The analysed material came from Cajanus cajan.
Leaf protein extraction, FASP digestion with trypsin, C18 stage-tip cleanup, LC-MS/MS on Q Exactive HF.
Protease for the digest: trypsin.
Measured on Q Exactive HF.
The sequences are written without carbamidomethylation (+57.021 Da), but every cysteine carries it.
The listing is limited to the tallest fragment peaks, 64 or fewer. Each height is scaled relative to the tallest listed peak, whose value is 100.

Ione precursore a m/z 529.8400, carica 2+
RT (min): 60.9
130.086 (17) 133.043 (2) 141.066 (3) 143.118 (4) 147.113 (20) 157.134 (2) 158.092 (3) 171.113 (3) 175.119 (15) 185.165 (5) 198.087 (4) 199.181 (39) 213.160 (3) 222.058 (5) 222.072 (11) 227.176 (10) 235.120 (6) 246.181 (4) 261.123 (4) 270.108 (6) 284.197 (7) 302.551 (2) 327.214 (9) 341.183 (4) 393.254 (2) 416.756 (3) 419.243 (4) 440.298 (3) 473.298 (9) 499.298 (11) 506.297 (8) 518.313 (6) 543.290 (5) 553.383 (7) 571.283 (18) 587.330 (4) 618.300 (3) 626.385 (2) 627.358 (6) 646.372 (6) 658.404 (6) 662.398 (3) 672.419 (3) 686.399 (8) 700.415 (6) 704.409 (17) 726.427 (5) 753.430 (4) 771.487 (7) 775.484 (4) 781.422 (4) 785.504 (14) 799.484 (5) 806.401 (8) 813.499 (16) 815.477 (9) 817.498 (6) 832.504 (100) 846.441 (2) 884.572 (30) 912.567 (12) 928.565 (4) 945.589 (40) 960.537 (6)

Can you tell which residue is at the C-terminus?
K (lysine).

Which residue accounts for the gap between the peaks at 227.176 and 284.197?
Spacing 57.021 -> glycine (G), residue mass 57.021.

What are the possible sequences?
LLGLRPYVK 99%

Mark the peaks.
y1 at 147.113; y2 at 246.181; y4 at 506.297; y5 at 662.398; y6 at 775.484; y7 at 832.504; y7²⁺ at 416.756; y8 at 945.589; y8²⁺ at 473.298; b2 at 227.176; b3 at 284.197; b5 at 553.383; b7 at 813.499; b8 at 912.567; y1-NH3 at 130.086; y7-NH3 at 815.477; y8-NH3 at 928.565; a2 at 199.181; a7 at 785.504; a8 at 884.572; int LG-CO at 143.118; int LG at 171.113; int PY at 261.123; int GLR at 327.214; int LGLR at 440.298

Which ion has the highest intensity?
m/z 832.504 represents y7, namely the last 7 residues (GLRPYVK), charge 1+.

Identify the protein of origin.
chalcone synthase (KK1_025437, A0A151SCZ7), residues 147 to 155 (not unique: other genes encoding it, 3).

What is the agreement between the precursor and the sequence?
Calculated m/z 529.8397 implies an error of +0.6 ppm.